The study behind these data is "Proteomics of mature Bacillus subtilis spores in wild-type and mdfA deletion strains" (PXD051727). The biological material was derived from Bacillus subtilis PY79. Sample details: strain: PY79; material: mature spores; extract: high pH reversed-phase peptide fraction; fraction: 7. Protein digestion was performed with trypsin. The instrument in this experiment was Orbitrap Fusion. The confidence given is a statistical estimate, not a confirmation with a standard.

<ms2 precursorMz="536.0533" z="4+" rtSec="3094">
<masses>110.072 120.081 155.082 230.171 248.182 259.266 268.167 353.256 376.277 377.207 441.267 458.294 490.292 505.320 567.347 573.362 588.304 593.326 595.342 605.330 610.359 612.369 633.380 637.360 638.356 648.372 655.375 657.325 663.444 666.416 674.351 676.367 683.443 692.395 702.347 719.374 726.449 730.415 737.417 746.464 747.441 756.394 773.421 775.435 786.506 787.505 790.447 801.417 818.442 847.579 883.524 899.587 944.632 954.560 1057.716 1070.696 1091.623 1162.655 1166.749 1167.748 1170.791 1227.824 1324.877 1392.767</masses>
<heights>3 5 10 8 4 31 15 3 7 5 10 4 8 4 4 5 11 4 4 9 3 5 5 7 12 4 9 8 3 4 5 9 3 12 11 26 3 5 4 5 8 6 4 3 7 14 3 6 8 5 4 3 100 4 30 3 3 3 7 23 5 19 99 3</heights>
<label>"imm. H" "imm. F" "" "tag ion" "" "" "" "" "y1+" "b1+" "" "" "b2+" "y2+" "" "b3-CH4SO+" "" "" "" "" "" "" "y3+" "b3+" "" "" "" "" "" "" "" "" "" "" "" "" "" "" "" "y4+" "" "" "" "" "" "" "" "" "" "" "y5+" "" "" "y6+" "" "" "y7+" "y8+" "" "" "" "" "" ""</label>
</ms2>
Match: [+229.1629]-M[+15.9949]LFITQAHAHLQEK[+229.1629]
Confidence in the match: probable, 90%
Also possible: -
Chemical formula: C91[13C]8H159N23[15N]2O25S
Theoretical neutral mass: 2140.1869 Da
Protein match: Spore coat protein S (cotS, P46914)
Location: 58-71
Organism: Bacillus subtilis
Residues the ladder does not order: I4-Q6